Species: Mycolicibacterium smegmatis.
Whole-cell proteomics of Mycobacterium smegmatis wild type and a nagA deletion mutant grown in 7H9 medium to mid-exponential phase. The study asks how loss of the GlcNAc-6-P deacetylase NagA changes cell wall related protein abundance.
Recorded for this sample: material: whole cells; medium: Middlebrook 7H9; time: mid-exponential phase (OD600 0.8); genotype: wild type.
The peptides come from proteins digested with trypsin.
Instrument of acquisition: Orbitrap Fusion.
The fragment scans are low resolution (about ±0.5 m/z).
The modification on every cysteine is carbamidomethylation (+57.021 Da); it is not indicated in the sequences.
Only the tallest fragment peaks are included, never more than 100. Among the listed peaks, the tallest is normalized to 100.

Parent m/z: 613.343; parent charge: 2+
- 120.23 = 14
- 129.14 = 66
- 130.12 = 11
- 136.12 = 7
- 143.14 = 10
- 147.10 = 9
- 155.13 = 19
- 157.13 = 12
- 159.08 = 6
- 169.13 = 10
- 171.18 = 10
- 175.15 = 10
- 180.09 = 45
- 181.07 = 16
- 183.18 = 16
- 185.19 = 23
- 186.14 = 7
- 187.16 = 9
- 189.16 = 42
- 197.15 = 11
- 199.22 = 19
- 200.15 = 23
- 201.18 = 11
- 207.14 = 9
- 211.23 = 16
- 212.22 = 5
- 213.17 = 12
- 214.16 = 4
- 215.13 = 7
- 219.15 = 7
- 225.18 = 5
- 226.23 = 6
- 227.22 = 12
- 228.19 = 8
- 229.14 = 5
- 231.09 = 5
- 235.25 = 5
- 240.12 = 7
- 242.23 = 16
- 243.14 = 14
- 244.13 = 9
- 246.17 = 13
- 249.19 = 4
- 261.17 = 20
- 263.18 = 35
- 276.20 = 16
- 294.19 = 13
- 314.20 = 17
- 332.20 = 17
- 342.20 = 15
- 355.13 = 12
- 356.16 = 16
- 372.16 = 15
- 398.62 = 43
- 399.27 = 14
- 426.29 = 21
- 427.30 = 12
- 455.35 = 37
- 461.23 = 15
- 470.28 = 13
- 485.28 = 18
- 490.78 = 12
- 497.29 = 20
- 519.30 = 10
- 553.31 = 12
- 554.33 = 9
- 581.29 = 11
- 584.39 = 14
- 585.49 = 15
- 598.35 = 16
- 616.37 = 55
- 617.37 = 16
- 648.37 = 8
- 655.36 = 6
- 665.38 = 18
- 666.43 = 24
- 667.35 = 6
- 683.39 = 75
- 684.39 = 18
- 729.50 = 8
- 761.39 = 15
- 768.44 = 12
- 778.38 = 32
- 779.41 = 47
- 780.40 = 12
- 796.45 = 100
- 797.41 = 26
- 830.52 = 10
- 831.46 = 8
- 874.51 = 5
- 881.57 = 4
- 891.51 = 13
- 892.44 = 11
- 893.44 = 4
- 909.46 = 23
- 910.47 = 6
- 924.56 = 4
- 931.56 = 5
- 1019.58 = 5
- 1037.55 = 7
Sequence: PTINAGELLAGAV, probability 99%
Molecular formula: C54H92N14O18
Calculated mass: 1224.6714 Da
Protein match: Alkyl hydroperoxide reductase C (MSMEG_4891, A0R1V9)
Species: Mycolicibacterium smegmatis
Residues the ladder does not order: P1-T2, I3-N4, G6-E7, A12-V13
Fragment ions: 171.18 is a2 or y2-18 | 189.16 is y2 | 199.22 is b2 | 246.17 is y3 | 294.19 is b3-18 | 426.29 is b4 | 497.29 is b5 | 665.38 is b7-18 | 683.39 is b7 | 684.39 is b7+i | 729.50 is y8 | 778.38 is b8-18 | 779.41 is b8-17 | 780.40 is b8-17+i | 796.45 is b8 | 797.41 is b8+i | 881.57 is a9 | 891.51 is b9-18 | 909.46 is b9 | 910.47 is b9+i | 1019.58 is b11-18 | 1037.55 is b11